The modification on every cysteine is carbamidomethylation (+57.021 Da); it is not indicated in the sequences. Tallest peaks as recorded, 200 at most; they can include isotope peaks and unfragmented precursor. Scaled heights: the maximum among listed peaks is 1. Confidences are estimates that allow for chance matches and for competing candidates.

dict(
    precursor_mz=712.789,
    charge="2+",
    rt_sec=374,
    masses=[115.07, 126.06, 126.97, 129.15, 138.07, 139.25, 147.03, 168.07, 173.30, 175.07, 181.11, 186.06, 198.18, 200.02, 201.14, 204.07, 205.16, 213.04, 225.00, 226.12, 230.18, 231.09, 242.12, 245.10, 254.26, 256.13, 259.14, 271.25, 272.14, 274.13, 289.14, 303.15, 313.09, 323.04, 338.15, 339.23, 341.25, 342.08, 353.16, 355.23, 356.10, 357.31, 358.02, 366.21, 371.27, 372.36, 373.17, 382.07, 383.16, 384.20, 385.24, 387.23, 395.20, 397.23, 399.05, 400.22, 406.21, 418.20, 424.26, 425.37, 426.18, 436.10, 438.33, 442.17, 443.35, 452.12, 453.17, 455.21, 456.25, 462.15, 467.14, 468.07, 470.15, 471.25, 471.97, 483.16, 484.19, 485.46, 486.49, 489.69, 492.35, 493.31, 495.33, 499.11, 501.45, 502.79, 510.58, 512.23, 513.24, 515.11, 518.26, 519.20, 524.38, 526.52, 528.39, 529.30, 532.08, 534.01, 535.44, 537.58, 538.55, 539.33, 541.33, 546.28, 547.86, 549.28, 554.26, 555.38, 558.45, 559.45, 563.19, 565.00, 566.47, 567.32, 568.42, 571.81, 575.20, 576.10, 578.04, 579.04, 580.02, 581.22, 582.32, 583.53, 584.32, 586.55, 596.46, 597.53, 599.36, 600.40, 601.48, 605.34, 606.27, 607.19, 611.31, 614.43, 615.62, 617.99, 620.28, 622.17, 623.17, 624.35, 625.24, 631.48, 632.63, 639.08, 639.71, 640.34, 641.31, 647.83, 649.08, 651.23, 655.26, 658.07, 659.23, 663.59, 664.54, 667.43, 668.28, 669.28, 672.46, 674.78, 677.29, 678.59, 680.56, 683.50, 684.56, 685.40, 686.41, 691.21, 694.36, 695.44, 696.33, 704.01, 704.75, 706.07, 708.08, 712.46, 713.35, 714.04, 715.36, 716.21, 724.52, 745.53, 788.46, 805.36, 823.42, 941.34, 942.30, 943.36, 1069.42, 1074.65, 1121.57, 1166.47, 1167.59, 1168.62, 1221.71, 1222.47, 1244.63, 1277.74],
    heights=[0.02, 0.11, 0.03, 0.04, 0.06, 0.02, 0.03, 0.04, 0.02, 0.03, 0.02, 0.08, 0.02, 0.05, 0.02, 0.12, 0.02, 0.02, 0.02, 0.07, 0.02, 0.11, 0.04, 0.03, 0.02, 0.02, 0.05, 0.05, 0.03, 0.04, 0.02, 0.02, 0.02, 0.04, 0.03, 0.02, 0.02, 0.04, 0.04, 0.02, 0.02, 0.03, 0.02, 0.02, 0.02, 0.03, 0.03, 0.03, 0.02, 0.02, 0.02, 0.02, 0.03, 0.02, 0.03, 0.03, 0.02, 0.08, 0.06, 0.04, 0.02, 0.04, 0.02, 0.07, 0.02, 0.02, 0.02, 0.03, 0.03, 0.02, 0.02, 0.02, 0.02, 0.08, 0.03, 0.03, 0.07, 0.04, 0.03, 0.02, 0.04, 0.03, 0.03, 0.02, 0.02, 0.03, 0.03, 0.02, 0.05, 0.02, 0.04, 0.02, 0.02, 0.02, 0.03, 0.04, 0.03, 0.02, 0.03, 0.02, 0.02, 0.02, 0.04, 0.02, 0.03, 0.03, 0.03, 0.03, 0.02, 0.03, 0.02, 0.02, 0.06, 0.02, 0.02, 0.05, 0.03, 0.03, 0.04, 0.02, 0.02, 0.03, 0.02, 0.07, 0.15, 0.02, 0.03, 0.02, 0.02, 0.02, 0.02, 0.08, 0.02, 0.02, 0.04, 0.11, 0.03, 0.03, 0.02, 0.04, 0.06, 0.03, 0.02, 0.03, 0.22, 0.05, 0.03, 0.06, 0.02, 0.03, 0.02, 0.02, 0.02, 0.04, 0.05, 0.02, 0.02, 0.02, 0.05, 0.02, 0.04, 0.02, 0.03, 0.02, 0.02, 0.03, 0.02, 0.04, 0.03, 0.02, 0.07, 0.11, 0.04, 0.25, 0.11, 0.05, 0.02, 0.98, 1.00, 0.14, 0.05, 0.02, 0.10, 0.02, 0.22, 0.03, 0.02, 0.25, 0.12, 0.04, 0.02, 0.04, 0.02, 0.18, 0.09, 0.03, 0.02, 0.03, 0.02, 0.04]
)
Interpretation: CPPQ(deam)PEHCEGGR (80%) or other (20%)
Labelled peaks: y1 at 175.07 | a2 at 230.18 | y3 at 289.14 | b3 at 355.23 | y4 at 418.20 | b4-NH3 at 467.14 | y8++ at 471.25 | b4 at 484.19 | b5-H2O at 563.19 | y5 at 578.04 | y5 isotope at 579.04 | b5 at 581.22 | y10++ at 584.32 | y11++ at 632.63 | prec-H2O++ at 704.01 | prec-NH3++ at 704.75 | y6 at 715.36 | y6 isotope at 716.21 | y8 at 941.34 | y8 isotope at 942.30

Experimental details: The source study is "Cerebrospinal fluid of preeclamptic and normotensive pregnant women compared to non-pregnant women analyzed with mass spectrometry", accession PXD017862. Sample organism: Homo sapiens. Sample conditions: material: cerebrospinal fluid; clinical group: non-pregnant. Peptides were produced with trypsin as the protease. Acquisition: HCD on Orbitrap Fusion Lumos. Fragments were measured at unit resolution, so match them within 0.5 m/z.